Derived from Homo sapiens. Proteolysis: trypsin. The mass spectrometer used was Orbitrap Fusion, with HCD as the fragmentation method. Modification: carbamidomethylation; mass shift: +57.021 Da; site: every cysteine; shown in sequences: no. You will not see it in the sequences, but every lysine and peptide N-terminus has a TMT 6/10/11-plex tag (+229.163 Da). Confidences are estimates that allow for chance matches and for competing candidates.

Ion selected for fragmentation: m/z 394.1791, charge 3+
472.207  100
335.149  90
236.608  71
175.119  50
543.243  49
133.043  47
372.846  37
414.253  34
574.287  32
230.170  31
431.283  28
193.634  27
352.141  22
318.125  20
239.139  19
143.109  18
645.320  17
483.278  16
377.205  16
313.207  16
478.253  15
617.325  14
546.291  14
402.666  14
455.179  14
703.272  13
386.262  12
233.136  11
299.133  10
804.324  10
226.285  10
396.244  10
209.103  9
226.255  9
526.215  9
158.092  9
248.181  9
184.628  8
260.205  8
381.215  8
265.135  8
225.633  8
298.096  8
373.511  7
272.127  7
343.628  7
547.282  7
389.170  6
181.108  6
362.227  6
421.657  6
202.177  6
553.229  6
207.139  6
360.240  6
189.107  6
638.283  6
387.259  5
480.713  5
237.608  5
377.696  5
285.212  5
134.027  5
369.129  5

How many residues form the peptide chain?
7 residues long.

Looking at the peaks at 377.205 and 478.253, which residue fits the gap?
Observed difference: 101.048. Matching residue: threonine (T). Residue mass: 101.048.

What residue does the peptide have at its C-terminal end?
R, arginine.

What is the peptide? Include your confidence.
* M(ox)TCAHCR (99%)

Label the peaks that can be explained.
immonium C(cam) at 133.043; y1-NH3 at 158.092; y1 at 175.119; AH-CO internal at 181.108; AH internal at 209.103; tag ion at 230.170; y3^2 at 236.608; y4^2 at 272.127; HC internal at 298.096; y2-NH3 at 318.125; y2 at 335.149; y5-NH3^2 at 343.628; y5^2 at 352.141; prec-CH4SO^3 at 372.846; b1 at 377.205; y6^2 at 402.666; b2-CH4SO at 414.253; y3-NH3 at 455.179; y3 at 472.207; b2 at 478.253; y4-NH3 at 526.215; y4 at 543.243; b3-CH4SO at 574.287; b3 at 638.283; b4-CH4SO at 645.320; y5 at 703.272; y6 at 804.324

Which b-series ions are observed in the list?
b1, b2 and b3.